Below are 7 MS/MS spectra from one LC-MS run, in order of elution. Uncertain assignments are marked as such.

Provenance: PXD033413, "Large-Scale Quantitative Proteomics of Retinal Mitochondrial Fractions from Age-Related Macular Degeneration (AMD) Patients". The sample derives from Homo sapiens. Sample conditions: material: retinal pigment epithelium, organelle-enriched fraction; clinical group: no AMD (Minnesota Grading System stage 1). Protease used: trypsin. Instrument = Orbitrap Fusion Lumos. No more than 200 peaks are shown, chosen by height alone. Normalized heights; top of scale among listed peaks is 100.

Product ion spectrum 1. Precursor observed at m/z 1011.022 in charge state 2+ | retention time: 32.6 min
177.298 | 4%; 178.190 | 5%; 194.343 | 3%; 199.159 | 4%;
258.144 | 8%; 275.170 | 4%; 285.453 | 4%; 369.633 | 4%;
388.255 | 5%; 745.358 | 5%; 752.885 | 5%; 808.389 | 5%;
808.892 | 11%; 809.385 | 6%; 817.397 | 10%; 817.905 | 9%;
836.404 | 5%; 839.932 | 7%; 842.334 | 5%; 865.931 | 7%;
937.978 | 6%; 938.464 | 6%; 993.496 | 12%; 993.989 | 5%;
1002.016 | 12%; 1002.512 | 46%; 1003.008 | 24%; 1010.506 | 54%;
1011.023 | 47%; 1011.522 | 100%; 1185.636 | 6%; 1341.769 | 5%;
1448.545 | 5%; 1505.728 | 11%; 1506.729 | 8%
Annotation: 275.170 -> y2+ +QK | 388.255 -> y3+ +L | 1185.636 -> y10+ | 1341.769 -> y11+ +R | 839.932 -> y14++ +EHA | 836.404 -> b7+ | 1505.728 -> b13+ | 817.397 -> b14++ +Q | 937.978 -> b16++ +LQ | 258.144 -> y2-NH3+ | 938.464 -> y16-NH3++ | 808.389 -> b14-H2O++ | 808.892 -> b14-NH3++ | 1002.016 -> p-H2O++ | 1002.512 -> p-NH3++ | 1011.023 -> p++ | 817.905 -> b14++ isotope | 1003.008 -> p-NH3++ isotope | 1011.522 -> p++ isotope | 1506.729 -> b13+ isotope
Call: QVDEHARPQTTLEQLQK
Estimated confidence: 90%

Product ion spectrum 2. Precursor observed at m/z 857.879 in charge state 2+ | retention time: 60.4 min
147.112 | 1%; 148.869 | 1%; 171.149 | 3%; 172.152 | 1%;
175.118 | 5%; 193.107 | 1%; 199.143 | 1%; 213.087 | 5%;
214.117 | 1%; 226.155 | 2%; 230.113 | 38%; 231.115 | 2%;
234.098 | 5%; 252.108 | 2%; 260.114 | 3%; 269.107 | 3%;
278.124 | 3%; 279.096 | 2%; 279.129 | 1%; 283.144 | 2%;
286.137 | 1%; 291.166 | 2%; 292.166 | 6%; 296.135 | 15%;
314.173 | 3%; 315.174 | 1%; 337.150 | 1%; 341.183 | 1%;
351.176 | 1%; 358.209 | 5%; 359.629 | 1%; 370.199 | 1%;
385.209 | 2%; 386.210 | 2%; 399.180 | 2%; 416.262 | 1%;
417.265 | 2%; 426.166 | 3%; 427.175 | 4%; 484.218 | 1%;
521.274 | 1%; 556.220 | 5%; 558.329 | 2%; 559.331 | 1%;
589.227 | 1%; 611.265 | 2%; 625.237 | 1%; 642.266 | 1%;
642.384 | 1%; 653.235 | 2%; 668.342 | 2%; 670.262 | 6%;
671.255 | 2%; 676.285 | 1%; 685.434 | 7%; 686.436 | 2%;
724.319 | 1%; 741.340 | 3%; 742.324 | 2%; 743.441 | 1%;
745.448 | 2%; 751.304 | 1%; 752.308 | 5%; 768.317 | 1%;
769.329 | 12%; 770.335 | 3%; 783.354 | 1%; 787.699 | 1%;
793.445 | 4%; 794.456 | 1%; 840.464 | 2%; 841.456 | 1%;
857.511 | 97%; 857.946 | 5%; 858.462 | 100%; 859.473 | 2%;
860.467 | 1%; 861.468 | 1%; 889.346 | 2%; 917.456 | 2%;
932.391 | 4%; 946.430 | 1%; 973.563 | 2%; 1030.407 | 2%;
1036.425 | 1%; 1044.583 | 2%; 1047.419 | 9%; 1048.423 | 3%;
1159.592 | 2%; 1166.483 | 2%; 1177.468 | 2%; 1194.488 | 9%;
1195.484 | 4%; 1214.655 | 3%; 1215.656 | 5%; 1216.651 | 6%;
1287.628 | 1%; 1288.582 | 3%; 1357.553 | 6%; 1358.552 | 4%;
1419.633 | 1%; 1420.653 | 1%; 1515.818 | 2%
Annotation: 230.113 -> y2+ +PN | 358.209 -> y3+ +K | 521.274 -> y4+ +Y | 668.342 -> y5+ +F | 946.430 -> y7+ +YD | 1288.582 -> y10+ +ENV | 1419.633 -> y11+ +M | 296.135 -> b3+ +GTH | 427.175 -> b4+ +M | 556.220 -> b5+ +E | 670.262 -> b6+ +N | 769.329 -> b7+ +V | 932.391 -> b8+ +Y | 1047.419 -> b9+ +D | 1194.488 -> b10+ +F | 1357.553 -> b11+ +Y | 213.087 -> y2-NH3+ | 341.183 -> y3-NH3+ | 278.124 -> b3-H2O+ | 653.235 -> b6-NH3+ | 752.308 -> b7-NH3+ | 1177.468 -> b10-NH3+ | 399.180 -> a4+ | 642.266 -> a6+ | 741.340 -> a7+ | 214.117 -> internal-NV | 226.155 -> internal-KP | 269.107 -> internal-HM | 279.096 -> internal-YD | 292.166 -> internal-YK | 426.166 -> internal-YDF | 589.227 -> internal-YDFY | 231.115 -> y2+ isotope | 279.129 -> b3-H2O+ isotope | 770.335 -> b7+ isotope | 1048.423 -> b9+ isotope | 1195.484 -> b10+ isotope | 1358.552 -> b11+ isotope
Call: GTHMENVYDFYKPN
Estimated confidence: 99%

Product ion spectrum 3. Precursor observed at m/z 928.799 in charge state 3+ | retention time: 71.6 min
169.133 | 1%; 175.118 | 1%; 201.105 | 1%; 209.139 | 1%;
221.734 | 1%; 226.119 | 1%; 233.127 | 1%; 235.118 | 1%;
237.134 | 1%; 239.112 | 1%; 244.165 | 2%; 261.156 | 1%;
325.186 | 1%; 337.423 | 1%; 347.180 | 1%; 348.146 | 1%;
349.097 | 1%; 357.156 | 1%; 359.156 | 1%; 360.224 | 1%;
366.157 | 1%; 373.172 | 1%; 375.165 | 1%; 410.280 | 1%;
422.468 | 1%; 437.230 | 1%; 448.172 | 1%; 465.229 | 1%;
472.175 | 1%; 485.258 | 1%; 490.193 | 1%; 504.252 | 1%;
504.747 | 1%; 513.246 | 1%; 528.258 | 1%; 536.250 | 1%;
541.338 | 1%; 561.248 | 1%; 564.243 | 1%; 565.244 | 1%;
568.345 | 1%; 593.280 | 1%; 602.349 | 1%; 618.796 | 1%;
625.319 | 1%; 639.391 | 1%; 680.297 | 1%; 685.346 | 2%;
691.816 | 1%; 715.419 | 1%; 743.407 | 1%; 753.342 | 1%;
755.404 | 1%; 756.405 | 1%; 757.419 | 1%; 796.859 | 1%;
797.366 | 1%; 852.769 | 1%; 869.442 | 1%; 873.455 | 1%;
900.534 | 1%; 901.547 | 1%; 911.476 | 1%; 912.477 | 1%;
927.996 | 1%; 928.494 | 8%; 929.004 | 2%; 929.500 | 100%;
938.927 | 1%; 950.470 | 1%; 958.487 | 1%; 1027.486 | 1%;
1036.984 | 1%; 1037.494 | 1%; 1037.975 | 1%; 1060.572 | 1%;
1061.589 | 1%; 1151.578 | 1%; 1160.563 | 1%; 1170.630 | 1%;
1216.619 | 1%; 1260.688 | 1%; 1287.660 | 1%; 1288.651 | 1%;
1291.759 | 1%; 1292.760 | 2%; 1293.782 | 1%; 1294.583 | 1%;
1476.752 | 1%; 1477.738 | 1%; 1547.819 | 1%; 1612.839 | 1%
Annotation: 261.156 -> y2+ +NK | 360.224 -> y3+ +V | 602.349 -> y5+ +LE | 900.534 -> y8+ +GLK | 1060.572 -> y9+ +C(cam) | 1260.688 -> y11+ +SL | 1476.752 -> y13+ +SE | 1547.819 -> y14+ +A | 366.157 -> b3+ +MPH | 465.229 -> b4+ +V | 593.280 -> b5+ +Q | 869.442 -> b7+ +YI | 618.796 -> b10++ +HTE | 1027.486 -> b18++ | 1151.578 -> y20-NH3++ | 348.146 -> b3-H2O+ | 753.342 -> b13-H2O++ | 796.859 -> b14-H2O++ | 201.105 -> a2+ | 437.230 -> a4+ | 490.193 -> internal-ESLC(cam) | 528.258 -> internal-HVQY | 797.366 -> b14-H2O++ isotope
Call: MPHVQYIHTEASESLC(cam)GLKLEVNK picked at isotope +1
Estimated confidence: 99%

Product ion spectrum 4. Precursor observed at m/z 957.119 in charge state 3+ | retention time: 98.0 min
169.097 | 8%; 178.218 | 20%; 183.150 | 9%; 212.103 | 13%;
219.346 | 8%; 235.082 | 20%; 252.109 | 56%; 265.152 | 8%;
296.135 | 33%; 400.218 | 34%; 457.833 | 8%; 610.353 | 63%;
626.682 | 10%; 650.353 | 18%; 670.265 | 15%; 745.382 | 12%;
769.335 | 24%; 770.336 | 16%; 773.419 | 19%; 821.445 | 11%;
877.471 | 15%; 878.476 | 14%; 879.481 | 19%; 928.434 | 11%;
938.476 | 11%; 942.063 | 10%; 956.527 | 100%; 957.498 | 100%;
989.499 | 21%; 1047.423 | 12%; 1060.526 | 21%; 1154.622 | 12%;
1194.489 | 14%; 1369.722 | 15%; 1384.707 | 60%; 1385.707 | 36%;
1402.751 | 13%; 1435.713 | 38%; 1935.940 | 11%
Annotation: 400.218 -> y4+ | 610.353 -> y6+ +PI | 773.419 -> y7+ +Y | 989.499 -> y9+ +SE | 1060.526 -> y10+ +A | 1384.707 -> y13+ +PNL | 296.135 -> b3+ +GTH | 670.265 -> b6+ +MEN | 769.335 -> b7+ +V | 1047.423 -> b9+ +YD | 1194.489 -> b10+ +F | 212.103 -> internal-PN | 770.336 -> b7+ isotope | 1385.707 -> y13+ isotope
Call: GTHMENVYDFYKPNLASEYPIVD(-h2o)GK
Estimated confidence: 35%

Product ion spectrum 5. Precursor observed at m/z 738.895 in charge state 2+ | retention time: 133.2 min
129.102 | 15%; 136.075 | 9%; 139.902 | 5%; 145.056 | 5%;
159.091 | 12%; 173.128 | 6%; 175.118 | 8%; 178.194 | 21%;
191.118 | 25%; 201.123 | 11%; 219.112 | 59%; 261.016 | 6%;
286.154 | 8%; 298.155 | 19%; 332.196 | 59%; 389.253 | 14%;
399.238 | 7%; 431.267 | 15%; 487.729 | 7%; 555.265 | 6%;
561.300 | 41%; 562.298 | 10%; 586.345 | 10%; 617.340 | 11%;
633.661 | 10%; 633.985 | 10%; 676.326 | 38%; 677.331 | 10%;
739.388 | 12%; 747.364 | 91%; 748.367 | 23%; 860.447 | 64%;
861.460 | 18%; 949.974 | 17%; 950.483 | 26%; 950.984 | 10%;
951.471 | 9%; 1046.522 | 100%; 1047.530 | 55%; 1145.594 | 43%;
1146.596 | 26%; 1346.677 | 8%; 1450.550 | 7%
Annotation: 175.118 -> y1+ +R | 389.253 -> y3+ +TL | 561.300 -> y5+ +GD | 676.326 -> y6+ +N(deam) | 747.364 -> y7+ +A | 860.447 -> y8+ +L | 1046.522 -> y9+ +W | 1145.594 -> y10+ +V | 219.112 -> b2+ +AF | 332.196 -> b3+ +I | 431.267 -> b4+ +V | 617.340 -> b5+ +W | 191.118 -> a2+ | 286.154 -> internal-VW | 399.238 -> internal-IVW | 159.091 -> imm. W | 677.331 -> y6+ isotope | 748.367 -> y7+ isotope | 1047.530 -> y9+ isotope | 1146.596 -> y10+ isotope
Call: AFIVWLAN(deam)GDTLR
Estimated confidence: 99%

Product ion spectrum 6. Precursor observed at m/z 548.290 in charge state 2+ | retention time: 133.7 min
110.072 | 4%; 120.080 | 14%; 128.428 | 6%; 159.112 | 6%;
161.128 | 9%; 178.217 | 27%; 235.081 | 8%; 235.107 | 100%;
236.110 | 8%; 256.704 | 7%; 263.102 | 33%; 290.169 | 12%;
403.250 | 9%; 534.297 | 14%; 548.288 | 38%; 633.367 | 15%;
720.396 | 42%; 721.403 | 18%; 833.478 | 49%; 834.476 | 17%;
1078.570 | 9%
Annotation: 290.169 -> y2+ +E(me)K | 403.250 -> y3+ +L | 534.297 -> y4+ +M | 633.367 -> y5+ +V | 720.396 -> y6+ +S | 833.478 -> y7+ +L | 263.102 -> b2+ +DF | 235.107 -> a2+ | 548.288 -> p++ | 120.080 -> imm. F | 236.110 -> a2+ isotope | 721.403 -> y6+ isotope | 834.476 -> y7+ isotope
Call: DFLSVMLE(me)K
Estimated confidence: 55%
Next best: DFLSVMLEK(me), probability 35%
Same sequence; the site is what is uncertain.

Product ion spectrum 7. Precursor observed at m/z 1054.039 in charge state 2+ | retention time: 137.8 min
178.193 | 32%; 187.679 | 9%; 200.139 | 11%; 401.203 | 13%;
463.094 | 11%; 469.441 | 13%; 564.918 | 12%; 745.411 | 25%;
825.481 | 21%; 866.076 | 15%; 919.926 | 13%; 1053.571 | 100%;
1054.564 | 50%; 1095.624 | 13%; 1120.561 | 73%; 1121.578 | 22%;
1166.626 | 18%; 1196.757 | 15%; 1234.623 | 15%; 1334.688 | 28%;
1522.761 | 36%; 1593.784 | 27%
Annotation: none
Call: none found